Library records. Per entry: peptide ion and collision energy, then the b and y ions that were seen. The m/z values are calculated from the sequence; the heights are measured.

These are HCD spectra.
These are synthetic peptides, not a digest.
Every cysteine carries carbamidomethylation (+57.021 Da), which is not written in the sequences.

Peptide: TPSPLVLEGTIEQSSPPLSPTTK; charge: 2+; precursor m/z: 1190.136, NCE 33
147.113 20 [y1]
199.108 114 [b2]
248.160 44 [y2]
286.140 97 [b3]
349.208 37 [y3]
383.193 76 [b4]
446.261 347 [y4]
496.277 174 [b5]
533.293 206 [y5]
595.345 172 [b6]
646.377 15 [y6]
708.429 54 [b7]
743.430 105 [y7]
837.472 73 [b8]
840.483 999 [y8]
894.493 18 [b9]
927.515 133 [y9]
995.541 21 [b10]
1014.547 133 [y10]
1108.625 18 [b11]
1142.605 51 [y11]
1271.648 150 [y12]
1384.732 92 [y13]
1485.780 47 [y14]
1542.801 185 [y15]
1671.844 111 [y16]
1784.928 122 [y17]
1883.996 38 [y18]

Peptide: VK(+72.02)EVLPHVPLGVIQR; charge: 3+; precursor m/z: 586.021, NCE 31
175.119 700 [y1]
215.121 365 [b3(2+)]
300.192 568 [b2]
321.197 9 [b5(2+)]
343.221 92 [y6(2+)]
369.723 43 [b6(2+)]
391.748 256 [y7(2+)]
416.262 104 [y3]
429.234 559 [b3]
438.253 999 [b7(2+)]
487.787 105 [b8(2+)]
515.330 126 [y4]
528.303 249 [b4]
536.313 55 [b9(2+)]
558.338 548 [y10(2+)]
572.352 280 [y5]
614.880 54 [y11(2+)]
641.387 295 [b5]
664.414 20 [y12(2+)]
685.436 94 [y6]
727.443 15 [b13(2+)]
728.935 73 [y13(2+)]
738.440 246 [b6]
828.993 149 [y14(2+)]
875.499 203 [b7]
881.557 284 [y8]
974.567 52 [b8]
1018.616 10 [y9]
1115.668 420 [y10]
1228.752 13 [y11]
1327.821 21 [y12]

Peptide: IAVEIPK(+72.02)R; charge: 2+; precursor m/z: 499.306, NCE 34
175.119 677 [y1]
185.128 836 [b2]
284.197 94 [b3]
375.235 25 [y2]
412.250 29 [b7(2+)]
413.239 79 [b4]
472.288 999 [y3]
585.372 673 [y4]
714.414 815 [y5]
813.483 853 [y6]
884.520 517 [y7]

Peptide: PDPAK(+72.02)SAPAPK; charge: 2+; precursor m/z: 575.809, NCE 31
147.113 192 [y1]
213.087 583 [b2]
242.150 50 [y5(2+)]
244.166 404 [y2]
310.140 35 [b3]
315.203 52 [y3]
381.177 56 [b4]
412.255 151 [y4]
421.243 24 [y8(2+)]
469.769 999 [y9(2+)]
483.293 83 [y5]
527.282 116 [y10(2+)]
570.325 138 [y6]
581.293 20 [b5]
668.325 9 [b6]
739.362 16 [b7]
770.441 170 [y7]
836.415 51 [b8]
841.478 105 [y8]
907.452 6 [b9]
938.531 458 [y9]
1053.557 52 [y10]

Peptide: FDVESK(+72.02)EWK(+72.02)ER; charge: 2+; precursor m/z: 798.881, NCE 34
175.119 398 [y1]
263.103 532 [b2]
304.162 130 [y2]
362.171 172 [b3]
504.278 239 [y3]
690.357 561 [y4]
819.400 467 [y5]
1019.516 257 [y6]
1106.548 999 [y7]
1235.590 669 [y8]
1334.659 173 [y9]
1449.686 100 [y10]

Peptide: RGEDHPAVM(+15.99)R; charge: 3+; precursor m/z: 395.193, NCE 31
175.119 153 [y1]
214.130 7 [b2]
295.160 861 [y5(2+)]
298.133 291 [b5(2+)]
322.154 26 [y2]
343.172 70 [b3]
346.659 56 [b6(2+)]
363.689 28 [y6(2+)]
382.178 151 [b7(2+)]
421.223 182 [y3]
431.712 46 [b8(2+)]
458.199 999 [b4]
492.260 248 [y4]
505.230 10 [b9(2+)]
514.235 14 [y9(2+)]
589.313 286 [y5]
595.258 751 [b5]
726.372 3 [y6]
862.417 2 [b8]
1027.463 1 [y9]

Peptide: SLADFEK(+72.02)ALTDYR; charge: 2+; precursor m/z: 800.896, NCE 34
175.119 999 [y1]
201.123 453 [b2]
272.160 67 [b3]
338.182 456 [y2]
387.187 114 [b4]
534.256 65 [b5]
667.341 74 [y5]
738.378 214 [y6]
938.494 358 [y7]
1067.537 228 [y8]
1214.605 170 [y9]
1329.632 144 [y10]
1400.669 153 [y11]

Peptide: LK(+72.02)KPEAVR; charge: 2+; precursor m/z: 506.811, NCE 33
175.119 137 [y1]
314.207 309 [b2]
345.224 55 [y3]
350.211 179 [y6(2+)]
450.269 106 [y7(2+)]
474.267 59 [y4]
571.320 999 [y5]
699.415 716 [y6]
899.531 49 [y7]

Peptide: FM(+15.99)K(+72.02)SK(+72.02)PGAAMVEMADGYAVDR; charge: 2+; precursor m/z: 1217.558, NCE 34
175.119 257 [y1]
290.146 60 [y2]
295.111 187 [b2]
389.214 52 [y3]
460.251 82 [y4]
495.227 343 [b3]
582.259 78 [b4]
680.336 746 [y6]
795.363 109 [y7]
866.400 60 [y8]
997.441 109 [y9]
1126.483 139 [y10]
1225.552 134 [y11]
1356.592 130 [y12]
1427.629 156 [y13]
1498.667 38 [y14]
1555.688 42 [y15]
1652.741 999 [y16]
1852.857 47 [y17]

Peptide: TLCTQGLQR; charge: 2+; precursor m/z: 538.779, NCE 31
175.119 285 [y1]
215.139 355 [b2]
301.174 16 [y5(2+)]
303.178 66 [y2]
351.698 2 [y6(2+)]
375.170 65 [b3]
416.262 54 [y3]
431.714 86 [y7(2+)]
473.283 331 [y4]
476.217 2 [b4]
488.256 44 [y8(2+)]
601.342 259 [y5]
661.297 13 [b6]
702.389 562 [y6]
862.420 999 [y7]
975.504 10 [y8]